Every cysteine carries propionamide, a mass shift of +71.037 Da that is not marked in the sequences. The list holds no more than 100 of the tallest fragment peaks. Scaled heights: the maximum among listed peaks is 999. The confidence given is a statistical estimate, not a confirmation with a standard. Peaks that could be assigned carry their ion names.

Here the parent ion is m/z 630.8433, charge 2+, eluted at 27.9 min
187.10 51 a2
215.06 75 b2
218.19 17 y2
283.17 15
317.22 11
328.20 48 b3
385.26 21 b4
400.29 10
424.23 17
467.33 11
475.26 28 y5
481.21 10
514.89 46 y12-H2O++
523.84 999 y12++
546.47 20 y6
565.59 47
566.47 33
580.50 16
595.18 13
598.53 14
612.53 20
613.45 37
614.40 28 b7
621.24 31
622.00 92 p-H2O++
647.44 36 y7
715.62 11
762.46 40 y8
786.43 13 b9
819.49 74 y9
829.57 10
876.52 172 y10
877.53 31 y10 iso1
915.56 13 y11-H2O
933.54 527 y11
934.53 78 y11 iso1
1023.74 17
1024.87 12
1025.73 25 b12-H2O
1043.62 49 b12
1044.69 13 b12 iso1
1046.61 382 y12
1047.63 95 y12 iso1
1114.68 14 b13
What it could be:
1. TIIGGGDTASAVAK: 0.99
PTMs: none | Cleavages seen: 10 of 13 | Precursor neutral mass: 1259.672 Da | Order taken from the database: T1-I2, S10-V12

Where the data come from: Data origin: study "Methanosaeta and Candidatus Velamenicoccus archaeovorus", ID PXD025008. The sample: run type: fraction series; organism: Methanosaeta and Candidatus Velamenicoccus archaeovorus (enrichment culture); material: cells; medium: methanogenic medium with limonene as carbon source; extract: 10 000 S pellet (10kS cells); fraction: gel slice 10. Digestion enzyme: trypsin. Instrument: LTQ Orbitrap Velos (fragmentation by CID). Fragment masses are of low resolution, good to about 0.5 m/z.